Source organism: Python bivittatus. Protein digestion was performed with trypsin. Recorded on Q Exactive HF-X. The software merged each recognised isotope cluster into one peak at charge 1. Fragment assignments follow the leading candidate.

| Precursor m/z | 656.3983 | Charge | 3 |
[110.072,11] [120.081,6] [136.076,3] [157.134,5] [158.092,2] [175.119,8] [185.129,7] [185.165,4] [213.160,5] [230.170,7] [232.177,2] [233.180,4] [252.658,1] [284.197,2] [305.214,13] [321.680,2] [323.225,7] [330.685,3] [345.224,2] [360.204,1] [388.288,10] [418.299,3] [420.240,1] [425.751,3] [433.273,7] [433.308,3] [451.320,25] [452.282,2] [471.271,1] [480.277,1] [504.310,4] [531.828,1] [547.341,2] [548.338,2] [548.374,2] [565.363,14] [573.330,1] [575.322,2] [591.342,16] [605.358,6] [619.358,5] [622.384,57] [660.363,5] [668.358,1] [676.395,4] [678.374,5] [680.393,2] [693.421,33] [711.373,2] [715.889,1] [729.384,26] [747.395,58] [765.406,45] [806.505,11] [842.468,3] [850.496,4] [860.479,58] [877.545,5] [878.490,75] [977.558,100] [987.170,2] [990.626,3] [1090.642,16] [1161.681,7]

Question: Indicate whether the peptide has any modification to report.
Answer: Yes, the peptide bears a TMTpro tag on the N-terminus and a TMTpro tag on K14.

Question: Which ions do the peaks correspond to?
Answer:
mz,ion
451.32,y(1) +K[+304.2071]
565.36,y(2) +N
622.38,y(3) +G
693.42,y(4) +A
806.51,y(5) +L
877.55,y(6) +A
990.63,y(7) +I
433.27,b(1) +[+304.2071]-Q
504.31,b(2) +A
591.34,b(3) +S
678.37,b(4) +S
765.41,b(5) +S
878.49,b(6) +I
977.56,b(7) +V
1090.64,b(8) +I
1161.68,b(9) +A
433.31,y(1)-H2O
548.34,y(2)-NH3
605.36,y(3)-NH3
676.40,y(4)-NH3
573.33,b(3)-H2O
660.36,b(4)-H2O
747.40,b(5)-H2O
860.48,b(6)-H2O
850.50,a(6)
157.13,int(IA-CO)
185.13,int(IA)
185.17,int(IV-CO)
213.16,int(IV)
284.20,int(VIA)
305.21,whole tag

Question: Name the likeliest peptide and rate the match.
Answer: [+304.2071]-QASSSIVIALAGNK[+304.2071] - 0.99

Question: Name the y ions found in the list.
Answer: y1, y2, y3, y4, y5, y6 and y7.

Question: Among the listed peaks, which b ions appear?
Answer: b1, b2, b3, b4, b5, b6, b7, b8 and b9.